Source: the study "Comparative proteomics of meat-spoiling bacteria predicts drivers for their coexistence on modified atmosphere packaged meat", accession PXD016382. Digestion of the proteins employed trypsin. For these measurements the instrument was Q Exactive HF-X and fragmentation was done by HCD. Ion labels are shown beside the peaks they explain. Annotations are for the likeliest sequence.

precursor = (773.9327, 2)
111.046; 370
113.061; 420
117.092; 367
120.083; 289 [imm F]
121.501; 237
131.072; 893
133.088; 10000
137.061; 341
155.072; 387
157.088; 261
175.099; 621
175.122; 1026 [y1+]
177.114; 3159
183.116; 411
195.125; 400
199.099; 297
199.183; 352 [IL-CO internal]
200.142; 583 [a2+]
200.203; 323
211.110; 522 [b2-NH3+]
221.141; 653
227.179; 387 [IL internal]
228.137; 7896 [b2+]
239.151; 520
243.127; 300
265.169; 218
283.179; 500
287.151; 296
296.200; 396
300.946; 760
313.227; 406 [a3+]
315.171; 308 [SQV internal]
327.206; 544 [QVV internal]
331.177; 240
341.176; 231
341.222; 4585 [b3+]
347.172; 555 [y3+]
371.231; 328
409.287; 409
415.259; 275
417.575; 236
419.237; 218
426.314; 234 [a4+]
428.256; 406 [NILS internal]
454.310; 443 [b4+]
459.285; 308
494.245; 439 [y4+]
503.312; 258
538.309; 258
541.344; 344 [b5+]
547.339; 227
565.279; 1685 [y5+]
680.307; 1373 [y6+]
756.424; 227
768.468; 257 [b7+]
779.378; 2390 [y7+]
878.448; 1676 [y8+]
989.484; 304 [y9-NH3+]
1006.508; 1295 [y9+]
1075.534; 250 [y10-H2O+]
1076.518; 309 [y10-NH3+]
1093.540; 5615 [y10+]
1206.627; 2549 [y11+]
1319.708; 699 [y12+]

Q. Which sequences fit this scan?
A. LNILSQVVDAFGDR (90%)

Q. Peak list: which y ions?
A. y1, y3, y4, y5, y6, y7, y8, y9, y10, y11 and y12.